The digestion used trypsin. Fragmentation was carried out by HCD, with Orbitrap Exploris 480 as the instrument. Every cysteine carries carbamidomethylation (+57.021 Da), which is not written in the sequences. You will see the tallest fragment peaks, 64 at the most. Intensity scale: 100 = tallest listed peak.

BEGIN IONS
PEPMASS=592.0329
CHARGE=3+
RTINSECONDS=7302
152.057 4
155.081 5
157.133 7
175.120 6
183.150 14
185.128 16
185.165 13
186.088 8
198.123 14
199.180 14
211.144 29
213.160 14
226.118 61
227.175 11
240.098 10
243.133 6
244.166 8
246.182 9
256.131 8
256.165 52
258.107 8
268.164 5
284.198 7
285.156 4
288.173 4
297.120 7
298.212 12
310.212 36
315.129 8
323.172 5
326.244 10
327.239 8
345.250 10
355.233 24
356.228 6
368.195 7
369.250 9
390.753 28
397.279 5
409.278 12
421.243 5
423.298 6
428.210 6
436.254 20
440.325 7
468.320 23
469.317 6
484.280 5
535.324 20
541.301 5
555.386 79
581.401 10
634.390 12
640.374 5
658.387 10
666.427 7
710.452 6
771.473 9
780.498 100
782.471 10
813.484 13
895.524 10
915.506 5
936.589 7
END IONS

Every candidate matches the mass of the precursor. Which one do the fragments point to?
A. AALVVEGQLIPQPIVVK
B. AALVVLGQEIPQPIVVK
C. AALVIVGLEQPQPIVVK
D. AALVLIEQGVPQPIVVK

Choice D (AALVLIEQGVPQPIVVK).

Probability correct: 0.99
Peaks accounted for:
* 157.133 = AL-CO internal
* 183.150 = PI-CO internal
* 185.128 = AL internal
* 185.165 = LV-CO internal
* 186.088 = QG internal
* 198.123 = PQ-CO internal
* 199.180 = LI-CO internal
* 211.144 = PI internal
* 213.160 = LV internal
* 226.118 = PQ internal
* 227.175 = LI internal
* 240.098 = EQ-H2O internal
* 243.133 = IE internal
* 246.182 = y2+
* 256.165 = b3+
* 258.107 = EQ internal
* 284.198 = ALV internal
* 285.156 = QGV internal
* 297.120 = EQG-H2O internal
* 310.212 = PIV internal
* 315.129 = EQG internal
* 323.172 = PQP internal
* 326.244 = LVL internal
* 327.239 = y3-H2O+
* 345.250 = y3+
* 355.233 = b4+
* 390.753 = y7++
* 397.279 = ALVL internal
* 409.278 = PIVV internal
* 436.254 = PQPI internal
* 440.325 = y4-H2O+
* 468.320 = b5+
* 484.280 = LIEQ internal
* 535.324 = PQPIV internal
* 555.386 = y5+
* 581.401 = b6+
* 634.390 = PQPIVV internal
* 666.427 = y6-NH3+
* 710.452 = b7+
* 780.498 = y7+
* 895.524 = b9+
* 936.589 = y9+